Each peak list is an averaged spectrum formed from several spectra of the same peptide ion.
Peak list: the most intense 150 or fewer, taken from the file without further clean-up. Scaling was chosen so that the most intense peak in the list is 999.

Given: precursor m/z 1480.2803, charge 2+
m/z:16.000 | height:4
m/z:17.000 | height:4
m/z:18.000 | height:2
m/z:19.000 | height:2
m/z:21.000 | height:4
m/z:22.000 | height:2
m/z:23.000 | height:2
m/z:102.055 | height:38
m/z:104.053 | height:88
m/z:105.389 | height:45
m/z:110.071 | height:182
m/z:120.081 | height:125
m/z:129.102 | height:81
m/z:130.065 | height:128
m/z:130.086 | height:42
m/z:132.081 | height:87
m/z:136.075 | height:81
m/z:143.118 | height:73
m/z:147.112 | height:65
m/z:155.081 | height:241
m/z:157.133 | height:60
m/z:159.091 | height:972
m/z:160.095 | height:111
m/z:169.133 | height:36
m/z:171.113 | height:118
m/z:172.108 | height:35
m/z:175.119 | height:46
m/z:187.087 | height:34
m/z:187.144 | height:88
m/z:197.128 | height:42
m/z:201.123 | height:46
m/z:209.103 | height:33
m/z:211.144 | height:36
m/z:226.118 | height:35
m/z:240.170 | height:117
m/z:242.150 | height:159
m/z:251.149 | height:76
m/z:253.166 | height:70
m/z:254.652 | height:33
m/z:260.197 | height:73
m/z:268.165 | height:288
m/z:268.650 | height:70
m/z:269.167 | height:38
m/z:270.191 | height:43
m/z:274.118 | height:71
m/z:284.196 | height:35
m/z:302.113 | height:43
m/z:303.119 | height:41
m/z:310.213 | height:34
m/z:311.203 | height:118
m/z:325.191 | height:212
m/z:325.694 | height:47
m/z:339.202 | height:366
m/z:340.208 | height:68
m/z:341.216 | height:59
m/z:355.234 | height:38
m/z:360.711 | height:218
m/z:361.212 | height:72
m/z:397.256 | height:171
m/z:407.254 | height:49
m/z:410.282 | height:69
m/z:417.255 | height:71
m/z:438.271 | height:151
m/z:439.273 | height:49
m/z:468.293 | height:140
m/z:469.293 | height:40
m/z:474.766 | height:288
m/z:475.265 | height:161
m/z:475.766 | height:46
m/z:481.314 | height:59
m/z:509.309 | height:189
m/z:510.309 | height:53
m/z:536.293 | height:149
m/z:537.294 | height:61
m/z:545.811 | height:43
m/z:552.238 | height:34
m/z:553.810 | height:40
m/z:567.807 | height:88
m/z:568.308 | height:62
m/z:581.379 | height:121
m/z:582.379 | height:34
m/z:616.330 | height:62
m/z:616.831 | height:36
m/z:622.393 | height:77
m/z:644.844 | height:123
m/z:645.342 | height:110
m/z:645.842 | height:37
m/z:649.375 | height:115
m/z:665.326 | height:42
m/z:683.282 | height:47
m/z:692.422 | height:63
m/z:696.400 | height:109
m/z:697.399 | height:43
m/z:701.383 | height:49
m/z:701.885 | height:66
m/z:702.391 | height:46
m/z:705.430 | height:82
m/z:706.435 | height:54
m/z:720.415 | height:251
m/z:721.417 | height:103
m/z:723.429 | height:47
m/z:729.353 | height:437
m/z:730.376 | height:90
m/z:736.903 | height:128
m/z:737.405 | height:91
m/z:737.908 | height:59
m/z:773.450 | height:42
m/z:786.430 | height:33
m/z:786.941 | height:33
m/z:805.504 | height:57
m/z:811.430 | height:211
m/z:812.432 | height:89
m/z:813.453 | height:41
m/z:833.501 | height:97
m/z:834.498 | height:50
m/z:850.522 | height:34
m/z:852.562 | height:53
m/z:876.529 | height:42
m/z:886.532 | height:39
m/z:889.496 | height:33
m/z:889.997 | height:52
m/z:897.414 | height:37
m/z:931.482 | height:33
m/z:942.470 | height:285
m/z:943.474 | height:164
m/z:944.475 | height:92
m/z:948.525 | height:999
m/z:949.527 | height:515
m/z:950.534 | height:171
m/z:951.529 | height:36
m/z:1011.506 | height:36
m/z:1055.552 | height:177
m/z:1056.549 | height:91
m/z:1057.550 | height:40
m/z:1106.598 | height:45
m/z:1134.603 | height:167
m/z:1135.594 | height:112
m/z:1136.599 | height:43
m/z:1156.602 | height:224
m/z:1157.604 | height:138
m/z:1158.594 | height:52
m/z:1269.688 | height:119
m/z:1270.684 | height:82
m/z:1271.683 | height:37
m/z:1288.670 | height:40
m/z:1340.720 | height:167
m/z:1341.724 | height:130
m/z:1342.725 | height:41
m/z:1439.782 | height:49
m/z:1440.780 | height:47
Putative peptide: LRHELALDWPGIAM(ox)ALTLMDDIAHLK
ID confidence: very high, 99%
Mods: oxidation on M14
Elemental formula: C133H215N35O37S2
Intensity explained: 64%
Peak identities: 102.06 -> E immonium, 104.05 -> M immonium, 110.07 -> H immonium, 129.10 -> y1-H2O, 130.09 -> y1-NH3, 143.12 -> internal-GI-CO, 147.11 -> y1, 155.08 -> internal-PG, 159.09 -> W immonium, 160.10 -> W immonium 13C, 171.11 -> internal-GI, 209.10 -> internal-AH, 242.15 -> internal-GIA, 251.15 -> internal-HL, 253.17 -> b2-NH3, 260.20 -> y2, 268.17 -> internal-PGI, 269.17 -> internal-PGI 13C, 270.19 -> b2, 274.12 -> internal-DW-CO, 302.11 -> internal-DW, 339.20 -> internal-PGIA, 340.21 -> internal-PGIA 13C, 397.26 -> y3, 407.25 -> b3, 468.29 -> y4, 469.29 -> y4 13C, 536.29 -> b4, 537.29 -> b4 13C, 581.38 -> y5, 582.38 -> y5 13C, 649.38 -> b5, 692.42 -> a6, 696.40 -> y6, 697.40 -> y6 13C, 720.42 -> b6, 721.42 -> b6 13C, 736.90 -> b13(2+), 737.41 -> b13(2+) 13C, 737.91 -> b13(2+) 13C2, 805.50 -> a7, 811.43 -> y7, 812.43 -> y7 13C, 833.50 -> b7, 834.50 -> b7 13C, 942.47 -> y8, 943.47 -> y8 13C, 944.48 -> y8 13C2, 948.53 -> b8, 949.53 -> b8 13C, 950.53 -> b8 13C2, 951.53 -> b8 13C3, 1055.55 -> y9, 1056.55 -> y9 13C, 1057.55 -> y9 13C2, 1106.60 -> a9, 1134.60 -> b9, 1135.59 -> b9 13C, 1136.60 -> b9 13C2, 1156.60 -> y10, 1157.60 -> y10 13C, 1158.59 -> y10 13C2, 1269.69 -> y11, 1270.68 -> y11 13C, 1271.68 -> y11 13C2, 1288.67 -> b11, 1340.72 -> y12, 1341.72 -> y12 13C, 1342.73 -> y12 13C2

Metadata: The sample originates from Escherichia coli. The experiment used HCD for fragmentation.